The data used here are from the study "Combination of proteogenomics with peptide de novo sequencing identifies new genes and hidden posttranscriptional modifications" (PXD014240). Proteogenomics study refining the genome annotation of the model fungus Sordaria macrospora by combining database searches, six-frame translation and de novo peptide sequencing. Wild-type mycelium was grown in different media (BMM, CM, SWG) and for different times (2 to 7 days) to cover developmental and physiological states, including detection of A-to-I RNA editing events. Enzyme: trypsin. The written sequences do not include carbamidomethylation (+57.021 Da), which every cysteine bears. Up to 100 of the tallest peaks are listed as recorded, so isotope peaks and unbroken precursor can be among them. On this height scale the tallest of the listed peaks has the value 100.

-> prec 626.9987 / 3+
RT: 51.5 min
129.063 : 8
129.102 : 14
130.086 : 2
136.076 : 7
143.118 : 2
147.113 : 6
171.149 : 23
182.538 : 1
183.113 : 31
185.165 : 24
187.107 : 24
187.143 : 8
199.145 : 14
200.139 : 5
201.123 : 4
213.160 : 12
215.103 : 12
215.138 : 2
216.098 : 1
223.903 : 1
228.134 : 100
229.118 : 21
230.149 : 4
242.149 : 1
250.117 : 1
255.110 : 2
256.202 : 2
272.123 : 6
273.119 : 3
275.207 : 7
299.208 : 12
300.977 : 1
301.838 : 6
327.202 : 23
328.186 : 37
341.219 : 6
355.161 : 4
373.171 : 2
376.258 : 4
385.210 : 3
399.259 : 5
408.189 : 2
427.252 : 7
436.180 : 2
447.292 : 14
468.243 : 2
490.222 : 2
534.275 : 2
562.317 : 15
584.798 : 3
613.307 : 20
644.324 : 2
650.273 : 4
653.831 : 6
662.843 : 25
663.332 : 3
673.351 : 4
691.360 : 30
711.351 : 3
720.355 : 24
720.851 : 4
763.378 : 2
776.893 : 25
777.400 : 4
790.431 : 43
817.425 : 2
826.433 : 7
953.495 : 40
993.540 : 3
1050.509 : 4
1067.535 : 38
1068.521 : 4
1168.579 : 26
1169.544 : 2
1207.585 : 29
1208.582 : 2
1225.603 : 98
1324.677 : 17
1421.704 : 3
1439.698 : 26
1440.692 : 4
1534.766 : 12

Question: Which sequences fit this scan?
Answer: GAVVIDVGTNYVEDATKK - very high, 99%

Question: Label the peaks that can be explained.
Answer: 147.113 y1, 275.207 y2, 376.258 y3, 447.292 y4, 562.317 y5, 691.360 y6, 790.431 y7, 953.495 y8, 1067.535 y9, 534.275 y9++, 1168.579 y10, 584.798 y10++, 1225.603 y11, 613.307 y11++, 1324.677 y12, 662.843 y12++, 1439.698 y13, 720.355 y13++, 776.893 y14++, 826.433 y15++, 228.134 b3, 327.202 b4, 129.102 y1-H2O, 130.086 y1-NH3, 673.351 y6-H2O, 468.243 y8-H2O++, 1050.509 y9-NH3, 1207.585 y11-H2O, 653.831 y12-H2O++, 1421.704 y13-H2O, 711.351 y13-H2O++, 1534.766 y14-H2O, 817.425 y15-H2O++, 200.139 a3, 299.208 a4, 171.149 int(VV-CO), 185.165 int(VI-CO), 187.107 int(DV-CO), 199.145 int(VV), 201.123 int(ID-CO), 213.160 int(VI), 215.103 int(DV), 216.098 int(TN), 229.118 int(ID), 230.149 int(TK), 255.110 int(GTN-H2O), 272.123 int(DVG), 273.119 int(GTN), 328.186 int(VID), 373.171 int(DVGT), 385.210 int(IDVG), 427.252 int(VVID), 436.180 int(GTNY), 136.076 imm Y, 720.851 y13++ isotope, 777.400 y14++ isotope, 1208.582 y11-H2O isotope, 1440.692 y13 isotope